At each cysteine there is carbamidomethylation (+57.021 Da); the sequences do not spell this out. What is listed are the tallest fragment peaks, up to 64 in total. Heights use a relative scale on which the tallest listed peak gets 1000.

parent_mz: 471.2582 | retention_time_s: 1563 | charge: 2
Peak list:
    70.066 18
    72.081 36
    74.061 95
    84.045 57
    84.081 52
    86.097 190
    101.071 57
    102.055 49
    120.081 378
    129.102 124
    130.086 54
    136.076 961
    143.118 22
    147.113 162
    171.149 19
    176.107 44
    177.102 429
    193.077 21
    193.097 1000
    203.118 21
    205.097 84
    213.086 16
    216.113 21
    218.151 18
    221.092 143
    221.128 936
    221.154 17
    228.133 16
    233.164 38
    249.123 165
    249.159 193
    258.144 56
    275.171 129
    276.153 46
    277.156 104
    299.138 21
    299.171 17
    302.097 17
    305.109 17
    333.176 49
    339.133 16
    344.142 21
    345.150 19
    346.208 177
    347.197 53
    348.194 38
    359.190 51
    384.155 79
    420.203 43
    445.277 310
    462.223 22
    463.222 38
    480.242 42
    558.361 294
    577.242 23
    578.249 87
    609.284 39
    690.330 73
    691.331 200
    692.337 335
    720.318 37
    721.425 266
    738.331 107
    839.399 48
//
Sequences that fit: {"GYYIVAGAK": "99%"}
Matched intensity: 53% | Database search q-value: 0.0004 | Measured neutral mass: 940.502 Da
Labelled peaks: {"72.081": "V immonium", "84.081": "K-NH3 immonium", "86.097": "L/I immonium", "129.102": "y_1-H2O", "130.086": "y_1-NH3", "136.076": "Y immonium", "147.113": "y_1", "193.097": "a_2", "218.151": "y_2", "221.092": "b_2", "228.133": "internal VAG", "249.159": "internal YI-CO", "258.144": "y_3-NH3", "275.171": "y_3", "277.156": "internal YI", "299.171": "internal VAGA", "346.208": "y_4", "384.155": "b_3", "445.277": "y_5", "558.361": "y_6", "721.425": "y_7"}

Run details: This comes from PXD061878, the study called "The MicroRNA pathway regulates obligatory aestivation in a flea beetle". Origin (species): Psylliodes chrysocephalus. Conditions of this sample: material: whole body, adult females (pool of 4). Proteolytic enzyme: trypsin. Instrument: Q Exactive; fragmentation: HCD.